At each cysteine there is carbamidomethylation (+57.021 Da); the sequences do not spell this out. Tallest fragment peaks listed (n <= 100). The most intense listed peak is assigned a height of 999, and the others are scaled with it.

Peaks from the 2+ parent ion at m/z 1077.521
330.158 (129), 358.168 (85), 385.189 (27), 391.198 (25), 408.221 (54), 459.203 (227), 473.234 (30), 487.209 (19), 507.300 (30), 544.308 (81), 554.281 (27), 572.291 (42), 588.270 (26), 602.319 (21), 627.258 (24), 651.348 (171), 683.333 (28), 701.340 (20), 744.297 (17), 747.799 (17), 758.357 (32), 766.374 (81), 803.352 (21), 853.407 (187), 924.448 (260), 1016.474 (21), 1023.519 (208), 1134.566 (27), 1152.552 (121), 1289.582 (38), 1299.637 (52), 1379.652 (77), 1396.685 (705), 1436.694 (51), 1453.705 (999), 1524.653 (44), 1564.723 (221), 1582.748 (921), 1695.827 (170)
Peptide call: TLDEIEGPFEVASDGSVNFK (prob. 0.99)
Formula: C95H144N22O35
Calculated monoisotopic mass: 2153.0164 Da
Share of listed intensity explained: 88%
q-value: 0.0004
Protein: Oxygen-evolving enhancer protein 1-1, chloroplastic (PSBO1, P23321)
Location: 170-189
Measured neutral mass: 2153.027 Da
Cleavage: one end was not made by the enzyme
Residues whose order the peaks leave open: T1-E4, G15-S16, N18-K20
Ion assignments: 391.198: y3-NH3, 408.221: y3, 459.203: b4, 507.300: y4, 554.281: b5-H2O, 572.291: b5, 651.348: y6, 683.333: b6-H2O, 701.340: b6, 758.357: b7, 766.374: y7, 853.407: y8, 924.448: y9, 1023.519: y10, 1152.552: y11, 1299.637: y12, 1379.652: y13-NH3, 1396.685: y13, 1436.694: y14-NH3, 1453.705: y14, 1564.723: y15-H2O, 1582.748: y15, 1695.827: y16

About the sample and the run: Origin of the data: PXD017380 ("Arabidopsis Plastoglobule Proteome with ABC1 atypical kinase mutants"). The sample analysed here came from Arabidopsis thaliana. Cleavage enzyme: trypsin. Instrument = Q Exactive.